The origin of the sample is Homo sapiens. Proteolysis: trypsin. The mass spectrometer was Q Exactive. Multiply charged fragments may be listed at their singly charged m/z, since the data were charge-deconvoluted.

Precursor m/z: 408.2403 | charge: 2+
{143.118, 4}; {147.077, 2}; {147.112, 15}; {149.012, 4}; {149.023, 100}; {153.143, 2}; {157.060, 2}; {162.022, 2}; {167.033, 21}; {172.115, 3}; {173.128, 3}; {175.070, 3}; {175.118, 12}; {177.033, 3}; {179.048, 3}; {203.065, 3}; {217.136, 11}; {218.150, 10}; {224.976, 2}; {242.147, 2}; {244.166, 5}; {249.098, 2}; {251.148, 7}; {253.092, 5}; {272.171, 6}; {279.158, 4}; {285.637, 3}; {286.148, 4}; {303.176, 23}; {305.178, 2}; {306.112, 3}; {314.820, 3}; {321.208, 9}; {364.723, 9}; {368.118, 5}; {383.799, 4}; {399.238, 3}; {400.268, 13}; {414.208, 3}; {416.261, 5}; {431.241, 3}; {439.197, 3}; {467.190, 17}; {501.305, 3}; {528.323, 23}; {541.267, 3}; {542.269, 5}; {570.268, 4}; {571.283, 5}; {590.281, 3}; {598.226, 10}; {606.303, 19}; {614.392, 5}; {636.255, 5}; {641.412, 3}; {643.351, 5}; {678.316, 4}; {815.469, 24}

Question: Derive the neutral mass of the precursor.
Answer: Evaluating 2 × (m/z − 1.00728) gives 814.466 Da.

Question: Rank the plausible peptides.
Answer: SSLQKPR 98%

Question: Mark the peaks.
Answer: 175.12 -> y1 | 272.17 -> y2 | 400.27 -> y3 | 528.32 -> y4 | 641.41 -> y5 | 321.21 -> y5^2+ | 364.72 -> y6^2+ | 175.07 -> b2 | 157.06 -> b2-18 | 147.08 -> a2 | 399.24 -> p-18^2+ | 815.47 -> p

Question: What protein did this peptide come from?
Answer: Leucine-rich repeat-containing protein 42 (LRRC42, Q9Y546), residues 36 to 42.

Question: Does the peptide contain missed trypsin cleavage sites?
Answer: No missed sites.

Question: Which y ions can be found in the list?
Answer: y1, y2, y3, y4, y5 and y6.